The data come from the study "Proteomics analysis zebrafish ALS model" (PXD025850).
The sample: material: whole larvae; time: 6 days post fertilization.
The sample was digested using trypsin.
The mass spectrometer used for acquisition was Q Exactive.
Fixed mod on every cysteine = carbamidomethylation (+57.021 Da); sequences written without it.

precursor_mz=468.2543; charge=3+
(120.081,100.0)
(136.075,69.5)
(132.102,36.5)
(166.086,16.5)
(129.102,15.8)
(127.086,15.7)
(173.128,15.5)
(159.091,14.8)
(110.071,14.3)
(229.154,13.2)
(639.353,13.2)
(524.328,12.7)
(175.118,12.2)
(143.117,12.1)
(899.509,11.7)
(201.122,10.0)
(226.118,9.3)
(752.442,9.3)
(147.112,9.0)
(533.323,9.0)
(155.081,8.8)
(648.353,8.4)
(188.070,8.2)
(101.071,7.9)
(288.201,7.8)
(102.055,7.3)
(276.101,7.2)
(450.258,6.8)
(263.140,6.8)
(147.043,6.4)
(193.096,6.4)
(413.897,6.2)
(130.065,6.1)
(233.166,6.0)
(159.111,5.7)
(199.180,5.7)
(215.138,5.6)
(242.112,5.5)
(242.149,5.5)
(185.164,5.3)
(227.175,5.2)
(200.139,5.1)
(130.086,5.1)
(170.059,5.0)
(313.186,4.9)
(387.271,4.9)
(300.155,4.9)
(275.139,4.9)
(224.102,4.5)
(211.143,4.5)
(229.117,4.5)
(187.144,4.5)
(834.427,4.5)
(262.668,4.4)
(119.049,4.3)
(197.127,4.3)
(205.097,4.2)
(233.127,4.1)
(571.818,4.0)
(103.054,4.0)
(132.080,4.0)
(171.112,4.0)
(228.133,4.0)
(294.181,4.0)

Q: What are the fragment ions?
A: immonium H (110.071); immonium F (120.081); internal-PG-CO (127.086); immonium Y (136.075); internal-PG (155.081); y1 (175.118); internal-ID-CO (201.122); internal-PGS-H2O (224.102); internal-ID (229.117); a2 (233.127); internal-PGS (242.112); y4^2 (262.668); y2 (288.201); y3 (387.271); y11^3 (413.897); y7^2 (450.258); y4 (524.328); y10^2 (571.818); y5 (639.353); y6 (752.442); y7 (899.509)

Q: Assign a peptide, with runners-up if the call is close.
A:
#1 YPGSVFIDHVLR, probability 99%